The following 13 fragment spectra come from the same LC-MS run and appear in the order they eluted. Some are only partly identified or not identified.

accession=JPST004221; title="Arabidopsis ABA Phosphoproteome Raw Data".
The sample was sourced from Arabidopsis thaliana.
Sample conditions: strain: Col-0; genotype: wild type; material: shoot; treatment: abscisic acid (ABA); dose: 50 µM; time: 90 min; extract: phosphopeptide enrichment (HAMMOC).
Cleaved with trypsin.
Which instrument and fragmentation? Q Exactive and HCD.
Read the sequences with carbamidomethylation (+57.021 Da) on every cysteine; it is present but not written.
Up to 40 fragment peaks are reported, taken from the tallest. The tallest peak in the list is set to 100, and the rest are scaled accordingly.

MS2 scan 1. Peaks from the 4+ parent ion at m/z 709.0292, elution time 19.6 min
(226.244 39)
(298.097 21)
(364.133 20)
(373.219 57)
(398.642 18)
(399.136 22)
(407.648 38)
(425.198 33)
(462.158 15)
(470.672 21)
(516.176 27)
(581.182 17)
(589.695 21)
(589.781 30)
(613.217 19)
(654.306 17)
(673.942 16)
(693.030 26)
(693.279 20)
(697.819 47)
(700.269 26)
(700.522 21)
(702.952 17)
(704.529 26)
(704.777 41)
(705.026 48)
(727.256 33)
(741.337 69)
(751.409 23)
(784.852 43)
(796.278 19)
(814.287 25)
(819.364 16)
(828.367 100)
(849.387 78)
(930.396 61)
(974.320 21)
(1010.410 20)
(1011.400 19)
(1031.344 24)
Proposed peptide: CHNSNNSCGM[+15.9949]SSSSESNKPPTT[+79.9663]PTR
Certainty: 80%
Alternatives: CHNSNNSCGM[+15.9949]SSSSESNKPPT[+79.9663]TPTR (20%)
Matched peaks (top candidate): 298.097 (b2) | 364.133 (b6^2) | 373.219 (y3) | 398.642 (b7-18^2) | 399.136 (b7-17^2) | 407.648 (b7^2) | 425.198 (y7^2) | 516.176 (b9^2) | 581.182 (b10-17^2) | 589.695 (b10^2) | 589.781 (y10^2) | 613.217 (b5) | 654.306 (y11^2) | 673.942 (y18^3) | 693.030 (precursor-64^4) | 693.279 (precursor-64^4+i) | 697.819 (y12^2) | 702.952 (y19^3) | 704.529 (precursor-18^4) | 704.777 (precursor-17^4) | 705.026 (precursor-17^4+i) | 727.256 (b6) | 741.337 (y13^2) | 751.409 (y7-98) | 784.852 (y14^2) | 796.278 (b7-18) | 814.287 (b7) | 819.364 (y15-18^2) | 828.367 (y15^2) | 849.387 (y7) | 930.396 (y17^2) | 974.320 (b8) | 1010.410 (y18^2) | 1031.344 (b9)

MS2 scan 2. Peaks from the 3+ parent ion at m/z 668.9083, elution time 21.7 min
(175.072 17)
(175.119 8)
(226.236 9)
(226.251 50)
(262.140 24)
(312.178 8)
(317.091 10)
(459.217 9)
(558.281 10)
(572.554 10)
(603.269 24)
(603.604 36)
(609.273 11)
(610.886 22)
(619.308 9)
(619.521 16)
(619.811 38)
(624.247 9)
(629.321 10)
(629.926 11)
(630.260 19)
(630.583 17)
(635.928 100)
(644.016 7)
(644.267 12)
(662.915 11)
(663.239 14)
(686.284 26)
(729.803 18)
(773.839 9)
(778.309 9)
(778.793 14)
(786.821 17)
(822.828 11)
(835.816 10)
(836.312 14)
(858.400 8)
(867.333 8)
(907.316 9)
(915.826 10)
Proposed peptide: SSCNSGS[+79.9663]EEENDAVM[+15.9949]HR
Certainty: 95%
Formula: C71H114N25O37PS2 | Precursor mass error: +2.2 ppm | Share of listed intensity explained: 36%
Matched peaks: 175.072 (b2) | 175.119 (y1) | 312.178 (y2) | 317.091 (b3-18) | 459.217 (y3) | 558.281 (y4) | 610.886 (y15^3) | 629.321 (y5) | 662.915 (precursor-18^3) | 663.239 (precursor-17^3) | 686.284 (y12-98^2) | 729.803 (y13-98^2) | 778.793 (y13^2) | 786.821 (y14-98^2) | 835.816 (y14^2) | 836.312 (y14^2+i) | 858.400 (y7) | 907.316 (y15-17^2) | 915.826 (y15^2)

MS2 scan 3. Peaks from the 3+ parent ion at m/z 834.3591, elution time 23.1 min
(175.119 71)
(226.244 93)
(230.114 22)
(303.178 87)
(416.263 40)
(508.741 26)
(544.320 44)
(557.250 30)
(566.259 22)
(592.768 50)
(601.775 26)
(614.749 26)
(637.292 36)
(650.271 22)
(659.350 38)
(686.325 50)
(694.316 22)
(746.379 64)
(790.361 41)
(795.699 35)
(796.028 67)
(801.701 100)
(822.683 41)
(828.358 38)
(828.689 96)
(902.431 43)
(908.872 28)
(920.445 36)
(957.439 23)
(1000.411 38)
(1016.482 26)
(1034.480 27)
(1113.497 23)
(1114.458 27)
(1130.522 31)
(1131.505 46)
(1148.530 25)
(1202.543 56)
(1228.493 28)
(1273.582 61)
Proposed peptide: AGTENGRPSSSSAANNSS[+79.9663]SDQIQR
Certainty: 70%
Alternatives: AGTENGRPSSSSAANNS[+79.9663]SSDQIQR (20%); AGTENGRPSSSSAANNSSS[+79.9663]DQIQR (10%)
Matched peaks (top candidate): 175.119 (y1) | 230.114 (b3) | 303.178 (y2) | 416.263 (y3) | 508.741 (y9-98^2) | 544.320 (y4) | 557.250 (b12-18^2) | 566.259 (b12^2) | 592.768 (b13-18^2) | 601.775 (b13^2) | 614.749 (y10^2) | 637.292 (b14^2) | 650.271 (y11^2) | 659.350 (y5) | 686.325 (b7) | 694.316 (b15^2) | 746.379 (y6) | 801.701 (precursor-98^3) | 828.358 (precursor-18^3) | 828.689 (precursor-17^3) | 902.431 (y8-98) | 957.439 (b10) | 1000.411 (y8) | 1016.482 (y9-98) | 1113.497 (b12-18) | 1114.458 (y9) | 1130.522 (y10-98) | 1131.505 (b12) | 1202.543 (b13) | 1228.493 (y10) | 1273.582 (b14)

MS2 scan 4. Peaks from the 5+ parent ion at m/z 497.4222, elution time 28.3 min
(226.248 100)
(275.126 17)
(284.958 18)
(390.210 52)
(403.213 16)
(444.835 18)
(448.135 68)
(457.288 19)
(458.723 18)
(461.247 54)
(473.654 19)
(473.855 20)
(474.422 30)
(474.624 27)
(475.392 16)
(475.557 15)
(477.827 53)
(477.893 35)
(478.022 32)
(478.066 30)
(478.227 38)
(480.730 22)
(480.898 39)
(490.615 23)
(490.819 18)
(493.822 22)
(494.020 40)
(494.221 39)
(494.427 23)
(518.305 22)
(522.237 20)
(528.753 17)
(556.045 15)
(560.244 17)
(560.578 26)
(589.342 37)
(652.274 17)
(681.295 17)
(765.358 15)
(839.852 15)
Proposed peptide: KHHTFS[+79.9663]FRPSSGNDQSEAGSAR
Certainty: 15%
Alternatives: KHHTFSFRPSSGNDQS[+79.9663]EAGSAR (10%); KHHTFSFRPSS[+79.9663]GNDQSEAGSAR (10%); KHHTFSFRPS[+79.9663]SGNDQSEAGSAR (10%)
Matched peaks (top candidate): 390.210 (y4) | 403.213 (b3) | 461.247 (y5) | 477.827 (precursor-98^5) | 493.822 (precursor-18^5) | 494.020 (precursor-17^5) | 494.221 (precursor-17^5+i) | 560.244 (b14^3) | 560.578 (b14^3+i) | 839.852 (b14^2)

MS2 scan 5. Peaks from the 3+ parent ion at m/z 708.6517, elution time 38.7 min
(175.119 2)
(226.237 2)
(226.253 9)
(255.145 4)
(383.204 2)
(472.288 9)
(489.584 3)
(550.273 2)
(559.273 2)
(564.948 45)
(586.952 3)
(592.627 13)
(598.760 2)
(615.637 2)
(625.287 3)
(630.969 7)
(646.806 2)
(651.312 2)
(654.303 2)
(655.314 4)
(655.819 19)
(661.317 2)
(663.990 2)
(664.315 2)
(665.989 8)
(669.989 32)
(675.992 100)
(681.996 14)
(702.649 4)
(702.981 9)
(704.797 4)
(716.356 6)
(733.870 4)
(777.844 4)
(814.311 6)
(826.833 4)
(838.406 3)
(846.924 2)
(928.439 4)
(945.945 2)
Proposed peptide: YS[+79.9663]TPERPREPDEDVTPR
Certainty: 45%
Alternatives: YST[+79.9663]PERPREPDEDVTPR (40%)
Matched peaks (top candidate): 175.119 (y1) | 255.145 (y2-17) | 383.204 (internal-PER) | 472.288 (y4) | 564.948 (y14^3) | 598.760 (b9^2) | 655.819 (y11^2) | 675.992 (precursor-98^3) | 702.649 (precursor-18^3) | 702.981 (precursor-17^3) | 704.797 (b11^2) | 716.356 (y6) | 733.870 (y12^2) | 777.844 (b13-98^2) | 814.311 (b6) | 826.833 (b13^2) | 838.406 (y14-17^2) | 846.924 (y14^2) | 928.439 (y8)

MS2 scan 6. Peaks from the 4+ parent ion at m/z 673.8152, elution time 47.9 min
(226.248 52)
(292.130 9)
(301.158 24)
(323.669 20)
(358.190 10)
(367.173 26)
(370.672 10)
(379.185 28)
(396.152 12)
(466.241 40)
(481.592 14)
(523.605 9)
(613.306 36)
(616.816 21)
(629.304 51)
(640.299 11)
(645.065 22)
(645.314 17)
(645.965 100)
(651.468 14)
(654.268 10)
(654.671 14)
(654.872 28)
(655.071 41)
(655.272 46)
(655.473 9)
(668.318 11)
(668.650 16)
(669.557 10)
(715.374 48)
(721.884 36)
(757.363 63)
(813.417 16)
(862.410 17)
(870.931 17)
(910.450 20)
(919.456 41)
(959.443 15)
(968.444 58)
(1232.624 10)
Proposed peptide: unassigned

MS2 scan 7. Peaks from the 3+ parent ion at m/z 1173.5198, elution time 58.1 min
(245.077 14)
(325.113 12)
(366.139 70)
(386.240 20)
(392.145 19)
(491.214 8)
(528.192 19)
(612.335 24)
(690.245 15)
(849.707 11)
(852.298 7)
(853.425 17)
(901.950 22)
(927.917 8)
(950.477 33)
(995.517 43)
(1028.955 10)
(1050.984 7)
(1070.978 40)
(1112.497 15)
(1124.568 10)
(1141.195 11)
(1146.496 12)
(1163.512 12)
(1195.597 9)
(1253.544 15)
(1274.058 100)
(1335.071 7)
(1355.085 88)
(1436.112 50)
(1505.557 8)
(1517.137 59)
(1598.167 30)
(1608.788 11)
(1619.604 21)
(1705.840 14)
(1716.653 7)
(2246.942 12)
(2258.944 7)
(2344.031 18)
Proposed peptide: YLNDY[+79.9663]ESSHSTGAGGPPPPTSQAEPASQPEPAAK
Certainty: 35%
Alternatives: YLNDYES[+79.9663]SHSTGAGGPPPPTSQAEPASQPEPAAK (15%); YLNDYESSHS[+79.9663]TGAGGPPPPTSQAEPASQPEPAAK (15%); YLNDYESS[+79.9663]HSTGAGGPPPPTSQAEPASQPEPAAK (15%)
Matched peaks (top candidate): 386.240 (y4) | 612.335 (y6) | 853.425 (y17^2) | 901.950 (y18^2) | 950.477 (y19^2) | 995.517 (y10) | 1124.568 (y11) | 1195.597 (y12) | 1505.557 (b13) | 1608.788 (y16) | 1619.604 (b15) | 1705.840 (y17) | 1716.653 (b16)

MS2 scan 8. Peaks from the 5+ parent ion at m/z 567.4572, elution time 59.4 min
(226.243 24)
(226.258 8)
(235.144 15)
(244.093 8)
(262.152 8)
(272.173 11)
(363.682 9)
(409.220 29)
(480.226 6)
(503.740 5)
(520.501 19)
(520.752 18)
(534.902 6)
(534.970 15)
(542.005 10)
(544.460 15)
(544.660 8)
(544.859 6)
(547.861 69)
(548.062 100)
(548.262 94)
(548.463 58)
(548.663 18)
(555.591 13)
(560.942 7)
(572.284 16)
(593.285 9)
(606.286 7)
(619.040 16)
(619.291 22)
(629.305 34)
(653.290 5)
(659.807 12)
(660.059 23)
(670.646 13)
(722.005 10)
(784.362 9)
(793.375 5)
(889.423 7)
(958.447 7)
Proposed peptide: VYHSHDGLAPHSHEPIYS[+79.9663]PGYFSR
Certainty: 85%
Formula: C126H174N35O39P | Precursor mass error: +1.8 ppm | Share of listed intensity explained: 62%
Matched peaks: 235.144 (a2) | 262.152 (y2) | 363.682 (y6^2) | 409.220 (y3) | 480.226 (b13^3) | 547.861 (precursor-98^5) | 548.062 (precursor-98^5+i) | 548.262 (precursor-98^5+2i) | 548.463 (precursor-98^5+3i) | 555.591 (b15^3) | 572.284 (y4) | 593.285 (b16^3) | 629.305 (y5) | 784.362 (b14^2) | 889.423 (b16^2) | 958.447 (y8-98)

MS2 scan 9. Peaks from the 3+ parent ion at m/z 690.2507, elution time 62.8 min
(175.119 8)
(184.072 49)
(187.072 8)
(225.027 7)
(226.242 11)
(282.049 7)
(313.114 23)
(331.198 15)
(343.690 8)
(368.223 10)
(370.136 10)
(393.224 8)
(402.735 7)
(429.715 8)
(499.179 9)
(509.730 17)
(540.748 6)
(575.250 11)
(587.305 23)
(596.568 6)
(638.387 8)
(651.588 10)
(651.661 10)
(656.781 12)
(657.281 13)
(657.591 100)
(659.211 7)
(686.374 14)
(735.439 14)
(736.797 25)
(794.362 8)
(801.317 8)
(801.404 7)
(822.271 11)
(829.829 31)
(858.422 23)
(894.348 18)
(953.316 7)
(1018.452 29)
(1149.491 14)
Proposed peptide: S[+79.9663]GGEGECYMCGDVGHFAR
Certainty: 99%
Formula: C80H118N25O32PS3 | Precursor mass error: +1.4 ppm | Share of listed intensity explained: 84%
Matched peaks: 175.119 (y1) | 184.072 (b3-98) | 187.072 (internal-GE) | 225.027 (b2) | 282.049 (b3) | 313.114 (b4-98) | 343.690 (y6^2) | 370.136 (b5-98) | 393.224 (y3) | 429.715 (y8^2) | 499.179 (b6-98) | 509.730 (y9^2) | 575.250 (y10^2) | 587.305 (y5) | 596.568 (y15^3) | 656.781 (y11^2) | 657.281 (y11^2+i) | 657.591 (precursor-98^3) | 659.211 (b7-98) | 686.374 (y6) | 736.797 (y12^2) | 801.317 (y13^2) | 801.404 (y7) | 822.271 (b8-98) | 829.829 (y14^2) | 858.422 (y8) | 894.348 (y15^2) | 953.316 (b9-98) | 1018.452 (y9) | 1149.491 (y10)

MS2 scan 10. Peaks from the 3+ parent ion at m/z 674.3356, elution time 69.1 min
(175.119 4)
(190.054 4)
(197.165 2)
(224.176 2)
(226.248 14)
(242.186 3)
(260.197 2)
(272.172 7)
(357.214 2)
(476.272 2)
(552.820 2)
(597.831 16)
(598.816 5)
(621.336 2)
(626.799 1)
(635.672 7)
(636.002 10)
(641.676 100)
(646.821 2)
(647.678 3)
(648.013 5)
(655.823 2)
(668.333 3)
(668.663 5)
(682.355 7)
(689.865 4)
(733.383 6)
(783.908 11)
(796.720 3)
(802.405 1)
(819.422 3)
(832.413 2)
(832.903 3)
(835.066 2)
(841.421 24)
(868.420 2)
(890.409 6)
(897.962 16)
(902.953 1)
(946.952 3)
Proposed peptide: KLDTSLS[+79.9663]MNLRPPPSER
Certainty: 90%
Alternatives: KLDTS[+79.9663]LSMNLRPPPSER (5%)
Formula: C82H142N25O30PS | Precursor mass error: +1.8 ppm | Share of listed intensity explained: 70%
Matched peaks (top candidate): 175.119 (y1) | 224.176 (b2-18) | 242.186 (b2) | 357.214 (b3) | 476.272 (y8^2) | 598.816 (y10^2) | 621.336 (b11-98^2) | 641.676 (precursor-98^3) | 668.333 (precursor-18^3) | 668.663 (precursor-17^3) | 682.355 (y6) | 689.865 (y12-98^2) | 733.383 (y13-98^2) | 783.908 (y14-98^2) | 832.903 (y14^2) | 841.421 (y15-98^2) | 890.409 (y15^2) | 897.962 (y16-98^2) | 946.952 (y16^2)

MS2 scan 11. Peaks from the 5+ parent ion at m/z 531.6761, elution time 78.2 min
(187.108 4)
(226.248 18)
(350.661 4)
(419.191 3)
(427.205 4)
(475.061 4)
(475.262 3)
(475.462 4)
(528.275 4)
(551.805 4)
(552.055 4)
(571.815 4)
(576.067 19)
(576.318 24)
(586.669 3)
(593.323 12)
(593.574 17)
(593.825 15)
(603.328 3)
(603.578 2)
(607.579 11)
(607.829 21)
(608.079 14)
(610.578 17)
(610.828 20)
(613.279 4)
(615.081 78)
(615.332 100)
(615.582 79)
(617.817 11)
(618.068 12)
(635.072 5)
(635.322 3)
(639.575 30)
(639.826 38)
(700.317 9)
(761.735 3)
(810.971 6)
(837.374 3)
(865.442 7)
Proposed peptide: VSS[+79.9663]PPRPQRPPIQALLHSWHDR
Certainty: 55%
Matched peaks: 187.108 (b2) | 350.661 (y5^2) | 419.191 (y6^2) | 427.205 (y3) | 528.275 (precursor-17^5) | 613.279 (y4) | 700.317 (y5) | 837.374 (y6)

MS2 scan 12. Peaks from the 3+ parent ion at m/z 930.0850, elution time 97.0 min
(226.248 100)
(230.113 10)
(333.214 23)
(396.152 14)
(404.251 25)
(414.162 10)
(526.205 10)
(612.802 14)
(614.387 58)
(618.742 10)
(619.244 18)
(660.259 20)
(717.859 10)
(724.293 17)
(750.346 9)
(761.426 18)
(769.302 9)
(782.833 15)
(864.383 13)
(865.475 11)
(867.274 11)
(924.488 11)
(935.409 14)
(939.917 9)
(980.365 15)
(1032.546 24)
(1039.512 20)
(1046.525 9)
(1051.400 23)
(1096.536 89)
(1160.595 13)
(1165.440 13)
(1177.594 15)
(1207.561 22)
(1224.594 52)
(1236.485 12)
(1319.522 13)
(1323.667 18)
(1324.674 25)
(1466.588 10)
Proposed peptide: AGDST[+79.9663]PEELANATQVQGDYM[+15.9949]PIASVK
Certainty: 65%
Alternatives: AGDS[+79.9663]TPEELANATQVQGDYM[+15.9949]PIASVK (35%)
Taxon: Arabidopsis thaliana
Matched peaks (top candidate): 230.113 (internal-TQ) | 333.214 (y3) | 404.251 (y4) | 414.162 (b5-98) | 612.802 (y11^2) | 614.387 (y6) | 717.859 (y13-17^2) | 761.426 (y7) | 769.302 (b8-98) | 867.274 (b8) | 924.488 (y8) | 980.365 (b9) | 1039.512 (y9) | 1051.400 (b10) | 1096.536 (y10) | 1160.595 (y11-64) | 1165.440 (b11) | 1207.561 (y11-17) | 1224.594 (y11) | 1236.485 (b12) | 1319.522 (b13-18) | 1323.667 (y12) | 1324.674 (y12+i)

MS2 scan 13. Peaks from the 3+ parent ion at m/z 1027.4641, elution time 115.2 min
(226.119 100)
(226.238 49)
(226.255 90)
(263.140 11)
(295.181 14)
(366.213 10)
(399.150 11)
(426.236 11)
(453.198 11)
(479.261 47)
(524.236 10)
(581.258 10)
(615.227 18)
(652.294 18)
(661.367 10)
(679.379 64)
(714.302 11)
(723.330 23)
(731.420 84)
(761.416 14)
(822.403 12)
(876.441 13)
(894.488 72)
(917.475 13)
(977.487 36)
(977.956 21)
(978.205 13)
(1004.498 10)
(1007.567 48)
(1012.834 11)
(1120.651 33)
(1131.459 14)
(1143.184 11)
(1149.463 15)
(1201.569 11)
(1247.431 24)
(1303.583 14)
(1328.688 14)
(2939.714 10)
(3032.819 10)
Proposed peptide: WNYDGS[+79.9663]STGQAPGEDSEVILYPQAIFR
Certainty: 25%
Alternatives: WNYDGSS[+79.9663]TGQAPGEDSEVILYPQAIFR (25%); WNYDGSST[+79.9663]GQAPGEDSEVILYPQAIFR (10%)
Matched peaks (top candidate): 226.119 (internal-APG) | 366.213 (y6^2) | 399.150 (internal-PGED) | 615.227 (internal-PGEDSE) | 731.420 (y6) | 894.488 (y7) | 917.475 (y16^2) | 1007.567 (y8) | 1120.651 (y9) | 1149.463 (b11-98) | 1247.431 (b11)